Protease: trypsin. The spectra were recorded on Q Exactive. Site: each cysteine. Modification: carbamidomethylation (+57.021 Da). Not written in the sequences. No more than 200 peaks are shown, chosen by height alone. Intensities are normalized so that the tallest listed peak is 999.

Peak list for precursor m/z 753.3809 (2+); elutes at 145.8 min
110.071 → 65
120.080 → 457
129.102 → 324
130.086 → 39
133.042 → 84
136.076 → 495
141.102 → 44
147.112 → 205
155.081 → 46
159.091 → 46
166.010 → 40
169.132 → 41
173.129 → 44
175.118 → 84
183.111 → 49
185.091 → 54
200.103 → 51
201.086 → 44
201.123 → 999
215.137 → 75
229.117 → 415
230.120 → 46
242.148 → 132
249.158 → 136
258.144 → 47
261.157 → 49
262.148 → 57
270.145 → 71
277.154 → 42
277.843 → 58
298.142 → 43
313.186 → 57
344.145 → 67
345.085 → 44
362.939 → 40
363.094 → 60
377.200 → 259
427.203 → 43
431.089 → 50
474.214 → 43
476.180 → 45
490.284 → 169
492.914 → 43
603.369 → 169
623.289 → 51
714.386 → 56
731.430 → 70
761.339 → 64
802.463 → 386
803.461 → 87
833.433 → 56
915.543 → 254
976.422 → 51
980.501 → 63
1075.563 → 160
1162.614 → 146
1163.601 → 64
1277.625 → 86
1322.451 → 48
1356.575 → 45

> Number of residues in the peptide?
13 residues long.

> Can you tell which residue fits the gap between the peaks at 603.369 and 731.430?
Peak-to-peak difference 128.061; matches glutamine (Q), residue mass 128.059.

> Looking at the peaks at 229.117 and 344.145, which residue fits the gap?
The separation is 115.028, consistent with aspartate (D) at residue mass 115.027.

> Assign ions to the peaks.
y1 +K: 147.112
y3 +TE: 377.200
y4 +L: 490.284
y5 +L: 603.369
y6 +Q: 731.430
y7 +A: 802.463
y8 +L: 915.543
y9 +C: 1075.563
y10 +S: 1162.614
y11 +D: 1277.625
b2 +DL: 229.117
b3 +D: 344.145
y1-H2O: 129.102
y1-NH3: 130.086
y2-H2O: 258.144
y6-NH3: 714.386
a2: 201.123
int. AQ: 200.103
int. LT: 215.137
int. QL: 242.148
int. LAQ: 313.186
int. DSC-H2O: 345.085
int. DSC: 363.094
int. LDSC: 476.180
C(cam) immonium: 133.042
b2 iso1: 230.120
y7 iso1: 803.461

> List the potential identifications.
DLDSCLAQLLTEK - near certain

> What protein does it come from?
Actin (MEDL_47963, A0A8S3TYF4), residues 178 to 190.

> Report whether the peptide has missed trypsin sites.
None were missed.

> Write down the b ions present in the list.
b2 and b3.

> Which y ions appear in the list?
y1, y3, y4, y5, y6, y7, y8, y9, y10 and y11.